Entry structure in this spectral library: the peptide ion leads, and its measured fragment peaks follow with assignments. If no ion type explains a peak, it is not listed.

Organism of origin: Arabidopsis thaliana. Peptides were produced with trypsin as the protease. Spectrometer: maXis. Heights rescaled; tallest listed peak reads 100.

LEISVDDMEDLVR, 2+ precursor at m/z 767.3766
215.14	23	a2
243.13	29	b2
312.16	5	int(EIS-18)
330.16	7	int(EIS)
356.22	10	b3
387.27	10	y3
417.16	6	int(SVDD)
425.24	14	b4-18
443.25	7	b4
502.30	9	y4
631.34	8	y5
646.31	8	y11^2
762.38	21	y6
877.41	21	y7
992.43	97	y8
1091.51	50	y9
1178.54	100	y10
1291.62	43	y11
Confidence in the match: almost certain

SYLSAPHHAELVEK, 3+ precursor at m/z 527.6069
223.11	100	a2
251.10	42	b2
258.14	25	y2-18
375.22	27	y3
488.31	28	y4
572.25	23	int(PHHAE)
609.31	53	y11^2
688.39	41	y6
825.44	60	y7
962.51	30	y8
Confidence in the match: almost certain

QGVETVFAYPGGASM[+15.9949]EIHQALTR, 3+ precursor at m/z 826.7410
268.13	5	b3-17
285.16	11	b3
396.19	4	b4-18
397.17	5	b4-17
414.20	9	b4
460.29	3	y4
497.23	4	b5-18
498.22	9	b5-17
515.24	8	b5
586.32	2	a6
588.35	4	y5
614.31	14	b6
665.33	2	y12^2
693.84	2	y13^2
710.37	9	y14-64^2
725.40	6	y6
742.37	85	y14^2
761.38	5	b7
791.90	4	y15-64^2
805.41	4	precursor-64^3
814.41	3	b8-18
815.40	29	b8-17
820.74	86	precursor-18^3
823.90	50	y15^2
832.42	6	b8
859.42	42	y16^2
900.95	4	y17-64^2
932.95	100	y17^2
977.47	6	b9-18
982.49	30	y18^2
995.48	4	b9
1001.01	2	y19-64^2
1033.01	23	y19^2
1088.52	2	y20-18^2
1097.53	26	y20^2
1147.06	2	y21^2
1175.58	2	y22^2
1483.73	6	y14
Confidence in the match: almost certain